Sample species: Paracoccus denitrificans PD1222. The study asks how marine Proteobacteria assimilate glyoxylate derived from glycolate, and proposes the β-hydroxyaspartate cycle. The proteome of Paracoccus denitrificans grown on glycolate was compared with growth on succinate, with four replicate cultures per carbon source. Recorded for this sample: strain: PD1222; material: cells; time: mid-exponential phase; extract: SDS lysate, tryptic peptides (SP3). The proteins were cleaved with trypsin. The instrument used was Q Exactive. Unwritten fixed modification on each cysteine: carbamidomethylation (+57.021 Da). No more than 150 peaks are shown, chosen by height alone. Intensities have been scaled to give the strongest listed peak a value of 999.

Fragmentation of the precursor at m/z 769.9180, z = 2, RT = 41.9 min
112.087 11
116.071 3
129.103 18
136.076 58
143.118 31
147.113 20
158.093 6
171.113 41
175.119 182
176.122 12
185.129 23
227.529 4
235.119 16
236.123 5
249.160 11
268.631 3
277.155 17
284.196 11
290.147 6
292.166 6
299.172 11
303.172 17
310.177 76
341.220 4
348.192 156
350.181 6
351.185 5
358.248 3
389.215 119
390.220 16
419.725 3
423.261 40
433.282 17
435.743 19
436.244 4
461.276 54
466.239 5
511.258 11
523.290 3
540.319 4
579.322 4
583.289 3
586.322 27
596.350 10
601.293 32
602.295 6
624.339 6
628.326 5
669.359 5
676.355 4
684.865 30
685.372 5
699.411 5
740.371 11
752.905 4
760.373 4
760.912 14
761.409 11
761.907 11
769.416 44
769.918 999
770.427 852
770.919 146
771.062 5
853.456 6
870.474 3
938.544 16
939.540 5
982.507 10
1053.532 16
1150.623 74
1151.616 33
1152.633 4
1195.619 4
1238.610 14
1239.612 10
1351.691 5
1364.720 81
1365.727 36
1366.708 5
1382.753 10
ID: AVLGQAEIRPDVDR
ID confidence: 99%
Precursor error: +0.1 ppm
Matched intensity: 76%
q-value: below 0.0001
Taxon: Paracoccus denitrificans
Observed mass: 1537.821 Da
Stretches of unproven order: A1-V2, Q5-A6, I8-R9, P10-D11
Fragment annotation: {"112.09": "Imm-R-NH3", "143.12": "a(2)", "158.09": "y(1)-NH3", "171.11": "b(2)", "175.12": "y(1)", "176.12": "y(1) isotope", "284.20": "b(3)", "290.15": "y(2)", "299.17": "int. LGQ", "341.22": "b(4)", "389.22": "y(3)", "390.22": "y(3) isotope", "435.74": "y(7)(2+)", "436.24": "y(7)(2+) isotope", "523.29": "b(6)-NH3", "540.32": "b(6)", "583.29": "y(5)-H2O", "601.29": "y(5)", "602.30": "y(5) isotope", "628.33": "y(11)(2+)", "669.36": "b(7)", "676.36": "y(12)-NH3(2+)", "684.87": "y(12)(2+)", "685.37": "y(12)(2+) isotope", "740.37": "y(6)-NH3", "760.91": "precursor-H2O(2+)", "761.41": "precursor-H2O(2+) isotope", "761.91": "precursor-H2O(2+) 2nd isotope", "769.92": "precursor(2+)", "770.43": "precursor(2+) isotope", "853.46": "y(7)-NH3", "870.47": "y(7)", "938.54": "b(9)", "939.54": "b(9) isotope", "982.51": "y(8)-NH3", "1053.53": "y(9)-NH3", "1150.62": "b(11)", "1151.62": "b(11) isotope", "1238.61": "y(11)-NH3", "1239.61": "y(11)-NH3 isotope", "1351.69": "y(12)-NH3", "1364.72": "b(13)", "1365.73": "b(13) isotope"}